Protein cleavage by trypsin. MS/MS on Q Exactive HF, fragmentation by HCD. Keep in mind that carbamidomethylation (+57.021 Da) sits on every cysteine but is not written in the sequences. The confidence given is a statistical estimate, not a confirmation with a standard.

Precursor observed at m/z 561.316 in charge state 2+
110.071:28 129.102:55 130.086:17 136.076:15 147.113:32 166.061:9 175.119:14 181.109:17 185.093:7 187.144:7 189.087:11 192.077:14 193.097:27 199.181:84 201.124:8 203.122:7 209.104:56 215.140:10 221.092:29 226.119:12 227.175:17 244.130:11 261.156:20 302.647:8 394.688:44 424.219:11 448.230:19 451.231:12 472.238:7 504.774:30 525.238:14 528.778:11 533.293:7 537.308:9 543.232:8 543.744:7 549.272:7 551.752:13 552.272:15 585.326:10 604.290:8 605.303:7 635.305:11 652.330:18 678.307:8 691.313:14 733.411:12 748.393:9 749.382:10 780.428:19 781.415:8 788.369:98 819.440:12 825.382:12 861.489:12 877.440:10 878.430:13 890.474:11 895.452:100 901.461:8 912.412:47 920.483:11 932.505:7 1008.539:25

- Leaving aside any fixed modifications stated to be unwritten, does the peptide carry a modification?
  The answer is no.

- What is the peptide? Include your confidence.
  1. IIDKDLYNK - 0.99

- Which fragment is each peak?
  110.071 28 n/a
129.102 55 y1-H2O
130.086 17 y1-NH3
136.076 15 imm(Y)
147.113 32 y1
166.061 9 n/a
175.119 14 n/a
181.109 17 n/a
185.093 7 n/a
187.144 7 n/a
189.087 11 n/a
192.077 14 n/a
193.097 27 n/a
199.181 84 a2
201.124 8 n/a
203.122 7 n/a
209.104 56 n/a
215.140 10 n/a
221.092 29 n/a
226.119 12 n/a
227.175 17 b2
244.130 11 y2-NH3
261.156 20 y2
302.647 8 n/a
394.688 44 n/a
424.219 11 y3
448.230 19 y7 2+
451.231 12 n/a
472.238 7 int. IDKD
504.774 30 y8 2+
525.238 14 n/a
528.778 11 n/a
533.293 7 n/a
537.308 9 y4
543.232 8 n/a
543.744 7 n/a
549.272 7 n/a
551.752 13 n/a
552.272 15 n/a
585.326 10 b5
604.290 8 n/a
605.303 7 n/a
635.305 11 y5-NH3
652.330 18 y5
678.307 8 n/a
691.313 14 n/a
733.411 12 n/a
748.393 9 n/a
749.382 10 n/a
780.428 19 y6
781.415 8 n/a
788.369 98 n/a
819.440 12 n/a
825.382 12 n/a
861.489 12 n/a
877.440 10 y7-H2O
878.430 13 y7-NH3
890.474 11 n/a
895.452 100 y7
901.461 8 n/a
912.412 47 n/a
920.483 11 n/a
932.505 7 n/a
1008.539 25 y8

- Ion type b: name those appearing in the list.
  b2 and b5.

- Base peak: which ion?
  At m/z 895.452 the ion is y7, which denotes the last 7 residues (DKDLYNK), charge 1+.